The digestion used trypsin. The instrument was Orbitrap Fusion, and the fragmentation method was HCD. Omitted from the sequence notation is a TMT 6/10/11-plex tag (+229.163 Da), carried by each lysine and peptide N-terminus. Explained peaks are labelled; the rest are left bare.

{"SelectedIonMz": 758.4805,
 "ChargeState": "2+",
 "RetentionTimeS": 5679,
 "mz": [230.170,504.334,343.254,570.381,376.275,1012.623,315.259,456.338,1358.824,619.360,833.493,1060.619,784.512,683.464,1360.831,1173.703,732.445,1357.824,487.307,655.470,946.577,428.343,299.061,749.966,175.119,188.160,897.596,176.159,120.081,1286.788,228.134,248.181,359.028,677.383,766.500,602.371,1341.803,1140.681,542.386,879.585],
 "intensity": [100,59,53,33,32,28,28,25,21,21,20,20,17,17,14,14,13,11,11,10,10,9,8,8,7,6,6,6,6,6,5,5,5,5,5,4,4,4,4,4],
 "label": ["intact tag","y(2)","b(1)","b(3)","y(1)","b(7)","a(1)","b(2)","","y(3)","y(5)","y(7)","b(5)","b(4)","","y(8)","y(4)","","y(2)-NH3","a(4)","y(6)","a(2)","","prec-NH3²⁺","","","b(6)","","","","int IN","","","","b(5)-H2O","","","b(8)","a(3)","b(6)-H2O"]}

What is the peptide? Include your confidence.
LINLTIDQK
Posterior probability: 99%

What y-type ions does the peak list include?
y1, y2, y3, y4, y5, y6, y7 and y8.

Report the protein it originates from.
Neurofibromin 1, isoform B (Nf1, Q9VBJ2), residues 2009 to 2017.